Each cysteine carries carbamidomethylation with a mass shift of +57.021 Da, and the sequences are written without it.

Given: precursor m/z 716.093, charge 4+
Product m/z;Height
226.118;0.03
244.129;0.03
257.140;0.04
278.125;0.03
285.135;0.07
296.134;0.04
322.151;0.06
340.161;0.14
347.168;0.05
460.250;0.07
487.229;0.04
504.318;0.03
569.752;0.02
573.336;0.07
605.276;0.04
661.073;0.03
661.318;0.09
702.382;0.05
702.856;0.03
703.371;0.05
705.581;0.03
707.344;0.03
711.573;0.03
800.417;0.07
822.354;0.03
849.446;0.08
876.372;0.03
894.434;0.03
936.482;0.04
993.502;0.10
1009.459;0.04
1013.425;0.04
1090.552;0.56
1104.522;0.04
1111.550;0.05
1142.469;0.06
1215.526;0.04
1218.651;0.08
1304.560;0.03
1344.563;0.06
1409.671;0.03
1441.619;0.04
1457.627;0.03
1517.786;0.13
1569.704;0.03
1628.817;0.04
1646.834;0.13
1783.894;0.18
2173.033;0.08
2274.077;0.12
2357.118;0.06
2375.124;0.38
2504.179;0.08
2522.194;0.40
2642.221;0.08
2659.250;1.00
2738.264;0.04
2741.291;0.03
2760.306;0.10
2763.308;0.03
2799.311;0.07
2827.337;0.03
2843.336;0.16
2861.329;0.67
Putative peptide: TTHFTTTCQHELADKPGSFELLGDR
Confidence: high, 99%
Modifications: only the fixed ones; Monoisotopic mass: 2860.3450 Da; Matched intensity: 69%; Backbone bonds with an ion: 19 of 24; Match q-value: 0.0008; From protein: Protein OSCP1 (NEMVEDRAFT_v1g129196, A7SRX4); Position in protein: 218-242; Observed mass: 2860.343 Da
Ions assigned: 244.13 int DK, 257.14 int HF-CO, 285.14 int HF, 322.15 b3-H2O, 340.16 b3, 347.17 y3, 460.25 y4, 487.23 b4, 573.34 y5, 702.38 y6, 702.86 y13++, 822.35 b14++, 849.45 y7, 936.48 y8, 993.50 y9, 1090.55 y10, 1215.53 b10, 1218.65 y11, 1344.56 b11, 1517.79 y14, 1628.82 y15-H2O, 1646.83 y15, 1783.89 y16, 2173.03 y19, 2274.08 y20, 2357.12 y21-H2O, 2375.12 y21, 2504.18 y22-H2O, 2522.19 y22, 2642.22 y23-NH3, 2659.25 y23, 2760.31 y24

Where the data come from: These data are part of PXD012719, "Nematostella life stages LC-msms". The material is from Nematostella vectensis. The proteins were cleaved with trypsin. Which instrument? Q Exactive. Fragment m/z values are singly charged equivalents where a charge could be assigned, and as recorded otherwise.